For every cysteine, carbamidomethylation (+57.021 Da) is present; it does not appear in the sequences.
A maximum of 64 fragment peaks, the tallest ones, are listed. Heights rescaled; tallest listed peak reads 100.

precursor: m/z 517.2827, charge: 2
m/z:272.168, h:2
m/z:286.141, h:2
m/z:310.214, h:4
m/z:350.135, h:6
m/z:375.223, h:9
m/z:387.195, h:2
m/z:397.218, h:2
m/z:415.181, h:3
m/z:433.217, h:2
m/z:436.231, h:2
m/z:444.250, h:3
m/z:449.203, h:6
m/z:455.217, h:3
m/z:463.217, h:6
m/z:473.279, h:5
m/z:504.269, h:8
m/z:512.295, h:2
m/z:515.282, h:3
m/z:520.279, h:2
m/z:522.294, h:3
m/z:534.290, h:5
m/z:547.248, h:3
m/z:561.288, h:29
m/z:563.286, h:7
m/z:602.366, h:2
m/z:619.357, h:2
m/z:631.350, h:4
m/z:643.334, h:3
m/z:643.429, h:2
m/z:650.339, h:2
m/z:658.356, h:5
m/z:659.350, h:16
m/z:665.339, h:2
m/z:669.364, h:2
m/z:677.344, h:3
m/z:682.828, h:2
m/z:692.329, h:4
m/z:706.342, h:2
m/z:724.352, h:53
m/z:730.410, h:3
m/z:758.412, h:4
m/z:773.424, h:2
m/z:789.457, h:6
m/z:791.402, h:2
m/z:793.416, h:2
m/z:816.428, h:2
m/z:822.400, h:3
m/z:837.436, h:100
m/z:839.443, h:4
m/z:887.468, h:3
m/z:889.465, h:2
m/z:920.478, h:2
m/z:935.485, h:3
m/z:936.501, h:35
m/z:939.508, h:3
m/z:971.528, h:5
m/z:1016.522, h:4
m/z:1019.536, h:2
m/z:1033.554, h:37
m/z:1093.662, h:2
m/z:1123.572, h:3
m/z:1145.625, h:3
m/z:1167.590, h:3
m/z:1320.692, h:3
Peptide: PVLYGEVEK
Confidence: 99%
Mods: none
Intensity explained: 63%
Taxon: Mus musculus
Assignments:
m/z:272.168, h:2, id:?
m/z:286.141, h:2, id:int GEV
m/z:310.214, h:4, id:b3
m/z:350.135, h:6, id:int YGE
m/z:375.223, h:9, id:y3
m/z:387.195, h:2, id:?
m/z:397.218, h:2, id:?
m/z:415.181, h:3, id:int GEVE
m/z:433.217, h:2, id:?
m/z:436.231, h:2, id:?
m/z:444.250, h:3, id:?
m/z:449.203, h:6, id:int YGEV
m/z:455.217, h:3, id:?
m/z:463.217, h:6, id:?
m/z:473.279, h:5, id:b4
m/z:504.269, h:8, id:y4
m/z:512.295, h:2, id:b5-H2O
m/z:515.282, h:3, id:?
m/z:520.279, h:2, id:?
m/z:522.294, h:3, id:?
m/z:534.290, h:5, id:?
m/z:547.248, h:3, id:?
m/z:561.288, h:29, id:y5
m/z:563.286, h:7, id:?
m/z:602.366, h:2, id:?
m/z:619.357, h:2, id:?
m/z:631.350, h:4, id:a6
m/z:643.334, h:3, id:?
m/z:643.429, h:2, id:?
m/z:650.339, h:2, id:?
m/z:658.356, h:5, id:?
m/z:659.350, h:16, id:b6
m/z:665.339, h:2, id:?
m/z:669.364, h:2, id:?
m/z:677.344, h:3, id:?
m/z:682.828, h:2, id:?
m/z:692.329, h:4, id:?
m/z:706.342, h:2, id:y6-H2O
m/z:724.352, h:53, id:y6
m/z:730.410, h:3, id:?
m/z:758.412, h:4, id:b7
m/z:773.424, h:2, id:?
m/z:789.457, h:6, id:?
m/z:791.402, h:2, id:?
m/z:793.416, h:2, id:?
m/z:816.428, h:2, id:?
m/z:822.400, h:3, id:?
m/z:837.436, h:100, id:y7
m/z:839.443, h:4, id:?
m/z:887.468, h:3, id:b8
m/z:889.465, h:2, id:?
m/z:920.478, h:2, id:?
m/z:935.485, h:3, id:?
m/z:936.501, h:35, id:y8
m/z:939.508, h:3, id:?
m/z:971.528, h:5, id:?
m/z:1016.522, h:4, id:?
m/z:1019.536, h:2, id:?
m/z:1033.554, h:37, id:?
m/z:1093.662, h:2, id:?
m/z:1123.572, h:3, id:?
m/z:1145.625, h:3, id:?
m/z:1167.590, h:3, id:?
m/z:1320.692, h:3, id:?

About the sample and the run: Derived from Mus musculus. Experimental condition: extract: BONCAT-labelled protein enrichment (DBCO beads). The digestion used trypsin. The mass spectrometer was timsTOF Pro.